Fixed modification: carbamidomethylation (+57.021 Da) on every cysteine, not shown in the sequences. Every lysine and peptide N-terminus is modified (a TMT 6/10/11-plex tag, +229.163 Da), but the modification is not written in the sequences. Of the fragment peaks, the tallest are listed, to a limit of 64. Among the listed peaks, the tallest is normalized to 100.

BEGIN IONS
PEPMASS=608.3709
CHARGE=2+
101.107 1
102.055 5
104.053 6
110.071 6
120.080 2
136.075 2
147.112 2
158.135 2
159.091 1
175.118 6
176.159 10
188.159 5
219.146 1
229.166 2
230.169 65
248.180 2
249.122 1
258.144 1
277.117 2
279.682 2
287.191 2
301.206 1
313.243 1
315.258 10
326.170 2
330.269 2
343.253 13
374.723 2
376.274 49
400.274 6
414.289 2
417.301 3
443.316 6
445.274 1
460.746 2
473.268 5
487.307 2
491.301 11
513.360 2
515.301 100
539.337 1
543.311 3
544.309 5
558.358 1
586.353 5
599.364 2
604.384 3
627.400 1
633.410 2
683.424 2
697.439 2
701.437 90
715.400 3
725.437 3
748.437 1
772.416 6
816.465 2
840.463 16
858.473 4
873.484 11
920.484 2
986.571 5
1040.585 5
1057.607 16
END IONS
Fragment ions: y1 +K at 376.27, y2 +D at 491.30, y3 +L at 604.38, y4 +P at 701.44, y5 +D at 816.47, y6 +G at 873.48, b1 +L at 343.25, b2 +G at 400.27, b3 +D at 515.30, b5 +PL at 725.44, b6 +D at 840.46, y4-H2O at 683.42, a1 at 315.26, a3 at 487.31, a5 at 697.44, prec-H2O²⁺ at 599.36, DPL internal at 326.17, intact tag at 230.17
Sequence: LGDPLDK - 0.99
PTMs: only the fixed ones
Calculated monoisotopic mass: 1214.7276 Da
Mass error: -0.3 ppm
Matched intensity: 72%
Backbone bonds with an ion: 6 of 6
Protein: Aldehyde dehydrogenase domain-containing protein (NEMVEDRAFT_v1g235302, A7SDD6)
Observed mass: 1214.727 Da

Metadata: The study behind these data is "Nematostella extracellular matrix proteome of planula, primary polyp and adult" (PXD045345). Organism of origin: Nematostella vectensis. Mesoglea decellularized with N-lauryl-sarcosinate and water washes; proteins solubilized in 1 M DTT at 90 °C, TCA precipitated, SP3 trypsin digestion, TMT10plex labelling pooled as TMT9plex, offline high pH RP fractionation, LC-MS/MS on Q Exactive. Sample details: material: decellularized mesoglea (extracellular matrix). The proteins underwent trypsin digestion. Acquisition was done on Q Exactive.